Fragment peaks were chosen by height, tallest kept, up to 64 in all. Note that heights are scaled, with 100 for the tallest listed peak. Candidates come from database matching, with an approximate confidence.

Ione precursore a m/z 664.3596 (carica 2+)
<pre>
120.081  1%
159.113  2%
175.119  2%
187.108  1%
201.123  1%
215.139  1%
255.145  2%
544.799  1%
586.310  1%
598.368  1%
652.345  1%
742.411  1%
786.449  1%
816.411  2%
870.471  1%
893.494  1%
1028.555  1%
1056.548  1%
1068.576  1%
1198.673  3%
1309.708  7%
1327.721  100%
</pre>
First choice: EILRTEQWPR, high, 90%
Modified residues: none
Calculated monoisotopic mass: 1326.7044 Da
Explained intensity: 84%
Backbone bonds with an ion: 5 of 9
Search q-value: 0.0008
From protein: Prostate tumor-overexpressed gene 1 protein (PTOV1, Q86YD1)
Protein positions: 291-300
Species: Homo sapiens
Observed mass: 1326.705 Da
Order not shown by the fragments: I2-E6
Fragment ions:
parent	1327.721
y9	1198.673
y1	175.119
y2-NH3	255.145
b8	1056.548
a2	215.139
b7	870.471
b6	742.411
a8	1028.555
y4	586.310

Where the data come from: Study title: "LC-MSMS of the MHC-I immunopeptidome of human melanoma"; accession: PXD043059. Organism of origin: Homo sapiens. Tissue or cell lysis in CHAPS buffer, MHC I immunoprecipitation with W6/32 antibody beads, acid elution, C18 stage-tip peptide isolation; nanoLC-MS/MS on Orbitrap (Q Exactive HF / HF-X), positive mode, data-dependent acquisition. Conditions of this sample: extract: MHC class I immunoprecipitated peptides. Protease: none.